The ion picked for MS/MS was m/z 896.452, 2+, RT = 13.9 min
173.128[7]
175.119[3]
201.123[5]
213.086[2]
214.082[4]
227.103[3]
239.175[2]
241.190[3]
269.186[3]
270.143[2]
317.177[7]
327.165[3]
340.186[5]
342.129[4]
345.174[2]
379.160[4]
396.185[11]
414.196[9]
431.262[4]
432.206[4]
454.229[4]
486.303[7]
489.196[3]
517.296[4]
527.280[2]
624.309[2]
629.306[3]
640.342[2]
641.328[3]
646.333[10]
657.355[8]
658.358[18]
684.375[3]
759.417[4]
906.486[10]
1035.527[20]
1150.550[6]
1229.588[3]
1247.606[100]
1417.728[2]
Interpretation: SLSSGIPDEFIC(cam)PITR
Est. probability: 0.98
Backbone bonds with an ion: 10 of 15
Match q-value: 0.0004
Marked peaks: 173.13 [a2]; 175.12 [y1]; 201.12 [b2]; 213.09 [internal PD]; 270.14 [b3-H2O]; 342.13 [internal PDE]; 345.17 [internal LSSG]; 414.20 [b5-H2O]; 432.21 [b5]; 486.30 [y4]; 489.20 [internal PDEF]; 527.28 [b6-H2O]; 624.31 [y10^2]; 629.31 [y5-NH3]; 646.33 [y5]; 759.42 [y6]; 906.49 [y7]; 1035.53 [y8]; 1150.55 [y9]; 1229.59 [y10-H2O]; 1247.61 [y10]

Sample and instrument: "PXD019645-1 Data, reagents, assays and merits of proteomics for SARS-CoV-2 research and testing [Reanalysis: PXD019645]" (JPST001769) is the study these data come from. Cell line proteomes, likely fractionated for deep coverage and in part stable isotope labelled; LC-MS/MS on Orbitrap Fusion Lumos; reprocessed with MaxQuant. The digesting enzyme was trypsin. Run on Orbitrap Fusion Lumos.